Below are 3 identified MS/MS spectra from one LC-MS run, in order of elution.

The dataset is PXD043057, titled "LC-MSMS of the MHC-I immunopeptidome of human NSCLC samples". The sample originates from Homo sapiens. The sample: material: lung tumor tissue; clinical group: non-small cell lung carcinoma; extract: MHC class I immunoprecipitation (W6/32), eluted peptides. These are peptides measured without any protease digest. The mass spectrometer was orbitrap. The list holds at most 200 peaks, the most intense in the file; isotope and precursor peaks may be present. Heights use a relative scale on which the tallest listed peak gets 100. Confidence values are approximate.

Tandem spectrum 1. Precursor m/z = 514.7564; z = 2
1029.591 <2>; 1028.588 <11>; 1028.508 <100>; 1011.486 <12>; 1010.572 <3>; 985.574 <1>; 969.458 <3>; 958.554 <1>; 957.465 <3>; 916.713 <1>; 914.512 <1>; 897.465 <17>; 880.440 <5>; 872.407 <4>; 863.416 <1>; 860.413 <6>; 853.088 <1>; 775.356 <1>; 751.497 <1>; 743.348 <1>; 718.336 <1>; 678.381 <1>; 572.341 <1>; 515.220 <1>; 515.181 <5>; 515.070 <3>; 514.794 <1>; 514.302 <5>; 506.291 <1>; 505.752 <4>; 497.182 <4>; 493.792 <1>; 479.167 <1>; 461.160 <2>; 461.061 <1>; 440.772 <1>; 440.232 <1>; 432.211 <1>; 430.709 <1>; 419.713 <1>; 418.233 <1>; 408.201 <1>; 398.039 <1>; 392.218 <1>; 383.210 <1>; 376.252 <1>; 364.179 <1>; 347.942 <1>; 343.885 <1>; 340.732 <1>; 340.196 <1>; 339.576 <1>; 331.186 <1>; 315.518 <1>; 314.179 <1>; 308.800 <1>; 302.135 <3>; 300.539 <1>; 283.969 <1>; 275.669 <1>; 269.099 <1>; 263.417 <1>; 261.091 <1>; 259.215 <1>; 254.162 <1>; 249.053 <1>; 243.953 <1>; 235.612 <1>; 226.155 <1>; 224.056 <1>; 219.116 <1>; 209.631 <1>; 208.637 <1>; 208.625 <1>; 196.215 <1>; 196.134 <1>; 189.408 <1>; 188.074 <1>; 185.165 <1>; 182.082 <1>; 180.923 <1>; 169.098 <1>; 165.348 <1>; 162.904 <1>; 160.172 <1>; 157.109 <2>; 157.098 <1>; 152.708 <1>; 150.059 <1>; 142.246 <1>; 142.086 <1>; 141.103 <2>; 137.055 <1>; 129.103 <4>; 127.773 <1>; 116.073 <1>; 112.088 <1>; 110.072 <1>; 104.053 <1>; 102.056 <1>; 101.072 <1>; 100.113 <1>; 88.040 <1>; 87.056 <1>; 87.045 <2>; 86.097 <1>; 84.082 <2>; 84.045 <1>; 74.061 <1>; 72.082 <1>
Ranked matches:
#1 RPGPNRSNM, very likely, 90%
Calculated mass: 1027.4981 Da | Explained intensity: 49% | Protein match: Metastasis-associated protein MTA1 (MTA1, Q13330) | Taxon: Homo sapiens
Peak labels:
150.059 y1 +M
718.336 y6
775.356 y7 +G
872.407 y8 +P
254.162 b2 +RP
678.381 b6
383.210 b7++ +S
440.232 b8++ +N
302.135 y5-H2O++
331.186 b6-NH3++
505.752 parent-H2O++
1028.508 parent
87.056 imm. N
104.053 imm. M
112.088 imm. R-NH3

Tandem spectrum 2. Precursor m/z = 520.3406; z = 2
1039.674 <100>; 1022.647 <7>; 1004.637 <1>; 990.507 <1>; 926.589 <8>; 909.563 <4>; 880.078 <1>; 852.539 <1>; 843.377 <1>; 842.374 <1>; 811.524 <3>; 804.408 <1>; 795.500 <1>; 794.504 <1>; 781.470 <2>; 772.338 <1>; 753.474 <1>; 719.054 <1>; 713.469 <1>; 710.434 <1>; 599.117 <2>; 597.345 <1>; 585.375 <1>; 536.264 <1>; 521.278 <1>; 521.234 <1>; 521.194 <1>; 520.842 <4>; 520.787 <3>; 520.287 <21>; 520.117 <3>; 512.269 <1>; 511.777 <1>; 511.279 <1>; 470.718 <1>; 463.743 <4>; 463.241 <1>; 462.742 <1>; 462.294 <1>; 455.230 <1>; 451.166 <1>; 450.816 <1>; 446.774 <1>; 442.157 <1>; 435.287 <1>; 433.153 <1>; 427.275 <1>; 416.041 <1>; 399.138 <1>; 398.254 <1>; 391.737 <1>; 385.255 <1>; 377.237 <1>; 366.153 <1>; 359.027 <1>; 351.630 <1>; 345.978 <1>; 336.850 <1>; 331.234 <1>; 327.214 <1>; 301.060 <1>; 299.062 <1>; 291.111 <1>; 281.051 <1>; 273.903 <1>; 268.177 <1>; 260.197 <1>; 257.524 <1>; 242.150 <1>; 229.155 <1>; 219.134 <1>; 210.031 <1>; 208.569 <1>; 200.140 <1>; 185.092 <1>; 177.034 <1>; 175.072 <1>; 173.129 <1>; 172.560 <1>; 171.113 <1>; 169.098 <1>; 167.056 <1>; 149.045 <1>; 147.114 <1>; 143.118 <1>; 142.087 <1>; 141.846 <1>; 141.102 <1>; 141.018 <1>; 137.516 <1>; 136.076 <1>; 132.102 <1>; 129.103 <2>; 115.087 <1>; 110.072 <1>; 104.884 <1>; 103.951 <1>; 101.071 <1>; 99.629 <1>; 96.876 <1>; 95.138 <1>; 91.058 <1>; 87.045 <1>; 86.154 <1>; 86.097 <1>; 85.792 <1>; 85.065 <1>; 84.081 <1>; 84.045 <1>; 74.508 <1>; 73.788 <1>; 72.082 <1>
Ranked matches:
#1 VARKLSRPL, very likely, 90%
Calculated mass: 1038.6662 Da | Explained intensity: 60% | Protein match: Nicotinamide N-methyltransferase (NNMT, P40261) | Taxon: Homo sapiens
Peak labels:
132.102 y1 +L
229.155 y2 +P
385.255 y3 +R
585.375 y5 +LS
713.469 y6 +K
435.287 y7++ +R
171.113 b2 +VA
327.214 b3 +R
811.524 b7
852.539 y7-NH3
462.294 y8-NH3++
794.504 b7-NH3
143.118 a2
1039.674 parent
72.082 imm. V
84.081 imm. K-NH3
86.097 imm. L/I

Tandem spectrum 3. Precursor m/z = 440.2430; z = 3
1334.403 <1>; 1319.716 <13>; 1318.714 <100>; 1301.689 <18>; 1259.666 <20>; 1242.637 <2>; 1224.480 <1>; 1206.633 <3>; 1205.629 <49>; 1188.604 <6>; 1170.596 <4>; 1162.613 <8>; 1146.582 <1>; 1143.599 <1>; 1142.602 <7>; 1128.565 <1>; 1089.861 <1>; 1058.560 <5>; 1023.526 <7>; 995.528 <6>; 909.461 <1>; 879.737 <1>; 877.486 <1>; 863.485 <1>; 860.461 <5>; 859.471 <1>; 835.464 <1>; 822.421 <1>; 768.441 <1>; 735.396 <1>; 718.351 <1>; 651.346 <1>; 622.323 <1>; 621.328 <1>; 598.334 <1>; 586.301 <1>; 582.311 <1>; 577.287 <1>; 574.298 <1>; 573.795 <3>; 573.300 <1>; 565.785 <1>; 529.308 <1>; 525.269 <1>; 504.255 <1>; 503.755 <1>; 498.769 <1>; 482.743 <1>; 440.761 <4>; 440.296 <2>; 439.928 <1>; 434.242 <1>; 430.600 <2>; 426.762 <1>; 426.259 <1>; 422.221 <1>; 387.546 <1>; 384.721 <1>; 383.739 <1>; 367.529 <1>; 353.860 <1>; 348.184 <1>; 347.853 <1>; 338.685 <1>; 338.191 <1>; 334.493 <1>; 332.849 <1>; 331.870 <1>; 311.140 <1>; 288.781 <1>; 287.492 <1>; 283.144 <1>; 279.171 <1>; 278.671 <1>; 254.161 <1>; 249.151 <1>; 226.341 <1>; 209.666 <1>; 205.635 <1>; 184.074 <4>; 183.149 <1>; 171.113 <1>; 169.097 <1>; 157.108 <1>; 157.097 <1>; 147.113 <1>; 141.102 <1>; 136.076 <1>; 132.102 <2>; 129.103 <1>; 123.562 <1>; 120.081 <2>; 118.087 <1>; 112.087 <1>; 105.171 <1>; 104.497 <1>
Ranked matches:
#1 RPRSSHRYFL, very likely, 90%
Calculated mass: 1317.7054 Da | Explained intensity: 50% | Protein match: Ribonuclease H2 subunit A (RNASEH2A, O75792) | Taxon: Homo sapiens
Peak labels:
132.102 y1 +L
279.171 y2 +F
598.334 y4 +RY
735.396 y5 +H
822.421 y6 +S
909.461 y7 +S
1162.613 y9 +PR
254.161 b2 +RP
205.635 b3++ +R
249.151 b4++ +S
877.486 b7 +SHR
573.300 y9-NH3++
859.471 b7-H2O
860.461 b7-NH3
1023.526 b8-NH3
1170.596 b9-NH3
434.242 parent-H2O+++
1318.714 parent
112.087 imm. R-NH3
120.081 imm. F
136.076 imm. Y
1319.716 parent isotope